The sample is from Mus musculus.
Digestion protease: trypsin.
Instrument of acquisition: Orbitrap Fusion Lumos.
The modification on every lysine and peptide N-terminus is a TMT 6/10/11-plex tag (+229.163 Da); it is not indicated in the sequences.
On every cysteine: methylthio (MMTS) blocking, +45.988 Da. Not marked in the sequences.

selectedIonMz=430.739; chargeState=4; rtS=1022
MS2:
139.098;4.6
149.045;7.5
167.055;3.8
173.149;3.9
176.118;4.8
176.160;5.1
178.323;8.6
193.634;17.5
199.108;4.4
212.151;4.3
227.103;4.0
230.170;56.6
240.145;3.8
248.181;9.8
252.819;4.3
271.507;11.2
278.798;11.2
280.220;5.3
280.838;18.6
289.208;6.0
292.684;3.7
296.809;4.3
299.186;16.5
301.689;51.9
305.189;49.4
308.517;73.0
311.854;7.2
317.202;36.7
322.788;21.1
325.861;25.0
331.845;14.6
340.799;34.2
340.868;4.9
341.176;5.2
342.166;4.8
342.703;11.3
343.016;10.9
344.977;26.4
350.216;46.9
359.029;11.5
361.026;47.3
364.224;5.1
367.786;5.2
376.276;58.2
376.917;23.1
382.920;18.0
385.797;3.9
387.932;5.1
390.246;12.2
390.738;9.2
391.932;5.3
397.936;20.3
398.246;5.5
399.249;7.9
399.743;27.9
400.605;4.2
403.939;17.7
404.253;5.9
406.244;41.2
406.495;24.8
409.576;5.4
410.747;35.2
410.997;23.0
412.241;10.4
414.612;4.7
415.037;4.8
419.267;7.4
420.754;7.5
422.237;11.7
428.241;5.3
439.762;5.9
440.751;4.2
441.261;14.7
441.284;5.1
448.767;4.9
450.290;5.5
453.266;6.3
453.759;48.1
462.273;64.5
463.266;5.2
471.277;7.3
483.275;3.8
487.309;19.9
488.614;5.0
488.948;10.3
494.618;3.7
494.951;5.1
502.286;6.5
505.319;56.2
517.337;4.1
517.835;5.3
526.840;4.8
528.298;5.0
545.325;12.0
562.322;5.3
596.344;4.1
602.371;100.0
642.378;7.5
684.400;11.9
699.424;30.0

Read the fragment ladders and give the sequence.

Precursor m/z 430.739 at 4+ works out to 1718.927 Da neutral mass.

Start at 19.018 (water plus a proton) and follow the y series from the C-terminus:
y1 376.276: +357.258 = K(+229.16)
y2 505.319: +129.043 = E
y3 602.371: +97.052 = P
y4 699.424: +97.053 = P
Last y -> MH+ (whole peptide): 1020.51 = a stretch of undetermined residues

Reading the b ions from the N-terminus, with a proton (1.007) as the start:
b1 317.202: +316.195 = S with the terminal +229.16
b3 471.277: +154.075 = a gap (could be G + P, in either order)
b4 528.298: +57.021 = G
b5 684.400: +156.102 = R

From b 684.400, y 699.424 and the neutral mass: 337.12 = a stretch of undetermined residues

So far the sequence reads S[154.075 Da]GR[337.12 Da]PPEK, with masses in place of the unread parts.

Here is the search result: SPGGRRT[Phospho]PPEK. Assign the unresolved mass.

Gap 154.075 -> PG (154.074)
Gap 337.12 -> RT[Phospho] (337.115)
Whole peptide: calculated 1718.923 Da, measured 1718.927.

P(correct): 99%
Annotation:
intact tag 230.170
b6^3 280.838
a1 289.208
y3-H2O^2 292.684
y3^2 301.689
b1 317.202
b7^3 341.176
b5^2 342.703
y4^2 350.216
y1 376.276
prec-H3PO4^4 406.244
prec-H3PO4^4 isotope 406.495
b6-NH3^2 412.241
b6^2 420.754
b3-H2O 453.266
b7-H3PO4^2 462.273
b3 471.277
y2-H2O 487.309
y2 505.319
b4 528.298
y3 602.371
b5 684.400
y4 699.424